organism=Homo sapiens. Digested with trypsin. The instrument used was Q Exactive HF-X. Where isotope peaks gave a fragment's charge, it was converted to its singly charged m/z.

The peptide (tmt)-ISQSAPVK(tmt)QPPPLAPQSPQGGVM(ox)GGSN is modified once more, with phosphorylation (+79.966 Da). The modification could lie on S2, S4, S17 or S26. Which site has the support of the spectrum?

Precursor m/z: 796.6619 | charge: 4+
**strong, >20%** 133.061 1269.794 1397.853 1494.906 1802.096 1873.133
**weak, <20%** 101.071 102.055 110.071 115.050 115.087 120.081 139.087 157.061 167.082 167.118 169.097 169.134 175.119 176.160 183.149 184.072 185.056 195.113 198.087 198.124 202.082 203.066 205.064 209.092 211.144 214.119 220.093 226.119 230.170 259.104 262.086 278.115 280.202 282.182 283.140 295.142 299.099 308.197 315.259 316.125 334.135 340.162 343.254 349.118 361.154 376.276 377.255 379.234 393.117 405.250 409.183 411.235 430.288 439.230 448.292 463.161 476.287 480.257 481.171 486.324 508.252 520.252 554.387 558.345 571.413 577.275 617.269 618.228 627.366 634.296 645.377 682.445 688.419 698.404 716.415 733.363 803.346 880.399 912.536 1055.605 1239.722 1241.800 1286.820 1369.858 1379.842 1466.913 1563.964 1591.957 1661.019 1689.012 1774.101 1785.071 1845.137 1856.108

S17 fits y2 at 220.093, y4 at 334.135 and y5 at 481.171; the alternative, S26, fails to. The fragment evidence, b8 at 1269.794, b9 at 1397.853 and b14 at 1873.133, agrees with S17 but not with S4. Modification at S17 explains b8 at 1269.794, b9 at 1397.853 and b14 at 1873.133; modification at S2 does not. (tmt)-ISQSAPVK(tmt)QPPPLAPQS(ph)PQGGVM(ox)GGSN, with S17 as the site.

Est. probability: 99%
Ions assigned:
- 133.06: y1
- 220.09: y2
- 334.14: y4
- 481.17: y5
- 343.25: b1
- 430.29: b2
- 558.35: b3
- 645.38: b4
- 716.42: b5
- 912.54: b7
- 1269.79: b8
- 1397.85: b9
- 1494.91: b10
- 1591.96: b11
- 1689.01: b12
- 1802.10: b13
- 1873.13: b14
- 115.05: y1-18
- 202.08: y2-18
- 203.07: y2-17
- 259.10: y3-18
- 316.13: y4-18
- 463.16: y5-18
- 627.37: b4-18
- 698.40: b5-18
- 1379.84: b9-18
- 1785.07: b13-17
- 1856.11: b14-17
- 315.26: a1
- 688.42: a5
- 1241.80: a8
- 1369.86: a9
- 1466.91: a10
- 1563.96: a11
- 1661.02: a12
- 1774.10: a13
- 1845.14: a14
- 167.12: internal PP-28
- 169.10: internal AP
- 183.15: internal PL-28
- 195.11: internal PP
- 198.12: internal QP-28
- 205.06: internal M(ox)G
- 211.14: internal PL
- 214.12: internal GGV
- 226.12: internal QP
- 262.09: internal M(ox)GG
- 282.18: internal PLA
- 283.14: internal PQG
- 308.20: internal PPL
- 340.16: internal PQGG
- 349.12: internal M(ox)GGS
- 361.15: internal GGVM(ox)
- 379.23: internal PPLA
- 393.12: internal PQS(ph)
- 405.25: internal PPPL
- 439.23: internal PQGGV
- 476.29: internal PPPLA
- 486.32: internal K(tmt)Q
- 554.39: internal PVK(tmt)
- 618.23: internal PQS(ph)PQ
- 682.45: internal PVK(tmt)Q
- 101.07: imm(Q)
- 230.17: intact tag